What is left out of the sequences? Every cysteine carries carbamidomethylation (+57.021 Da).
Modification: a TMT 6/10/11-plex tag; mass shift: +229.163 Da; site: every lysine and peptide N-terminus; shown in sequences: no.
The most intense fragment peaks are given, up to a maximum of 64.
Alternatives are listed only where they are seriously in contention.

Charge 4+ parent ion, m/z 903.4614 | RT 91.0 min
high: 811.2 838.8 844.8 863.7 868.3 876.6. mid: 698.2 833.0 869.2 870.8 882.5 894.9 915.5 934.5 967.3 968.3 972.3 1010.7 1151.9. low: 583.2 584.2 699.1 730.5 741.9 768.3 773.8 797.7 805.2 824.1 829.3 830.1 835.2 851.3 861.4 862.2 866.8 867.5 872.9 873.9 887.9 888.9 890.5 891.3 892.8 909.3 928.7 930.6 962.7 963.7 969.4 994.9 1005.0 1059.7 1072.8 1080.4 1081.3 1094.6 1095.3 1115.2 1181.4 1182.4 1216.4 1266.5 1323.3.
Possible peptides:
- LWQQHSITEEIGHAQEANQTLVGIDWQHL	confident
Modified residues: only the fixed ones; Matched intensity: 43%; Backbone bonds with an ion: 11 of 28; Source protein: E3 ubiquitin-protein ligase UBR2 (Ubr2, Q6WKZ8); Position in protein: 1727-1755; Precursor neutral mass: 3609.816 Da; Order taken from the database: L1-H13, E16-N18, W26-L29
Peak annotations: y4 = 583.2, y5 = 698.2, y5 M+1 = 699.1, b4-NH3 or b18+++ = 768.3, y6 = 811.2, b20+++ = 844.8, y7-NH3 = 851.3, y7 = 868.3, y7 M+1 = 869.2, y15++ = 876.6, b13++ = 894.9, y8 = 967.3, b15++ = 994.9, y9 = 1080.4, y9 M+1 = 1081.3, b18++ = 1151.9, y10 = 1181.4

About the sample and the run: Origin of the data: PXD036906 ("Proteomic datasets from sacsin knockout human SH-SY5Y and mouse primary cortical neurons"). Source species: Mus musculus. Proteolysis was carried out with trypsin. The fragments were produced by CID. Fragment m/z values are accurate only to about 0.5.